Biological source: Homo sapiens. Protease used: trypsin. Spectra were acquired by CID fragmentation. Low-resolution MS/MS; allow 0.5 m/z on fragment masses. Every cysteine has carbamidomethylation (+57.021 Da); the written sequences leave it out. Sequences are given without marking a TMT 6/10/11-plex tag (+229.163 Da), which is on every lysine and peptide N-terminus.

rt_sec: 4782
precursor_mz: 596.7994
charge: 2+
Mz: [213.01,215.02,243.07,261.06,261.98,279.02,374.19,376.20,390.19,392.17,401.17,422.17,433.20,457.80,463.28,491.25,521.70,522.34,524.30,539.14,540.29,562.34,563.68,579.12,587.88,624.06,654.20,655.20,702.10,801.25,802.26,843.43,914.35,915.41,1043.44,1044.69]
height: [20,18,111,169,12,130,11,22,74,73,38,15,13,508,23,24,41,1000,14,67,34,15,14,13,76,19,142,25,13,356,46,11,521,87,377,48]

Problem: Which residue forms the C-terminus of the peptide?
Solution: That is methionine (M).

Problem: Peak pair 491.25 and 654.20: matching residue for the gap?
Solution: gap=162.95; residue=tyrosine (Y); residue mass=163.06

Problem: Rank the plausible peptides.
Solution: NFYFLEM
Probability correct: 99%

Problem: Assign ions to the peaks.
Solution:
* 279.02 = y2+
* 392.17 = y3+
* 539.14 = y4+
* 491.25 = b2+
* 654.20 = b3+
* 801.25 = b4+
* 914.35 = b5+
* 1043.44 = b6+
* 261.06 = y2-H2O+
* 463.28 = a2+
* 587.88 = prec-H2O++
* 655.20 = b3+ isotope
* 802.26 = b4+ isotope
* 915.41 = b5+ isotope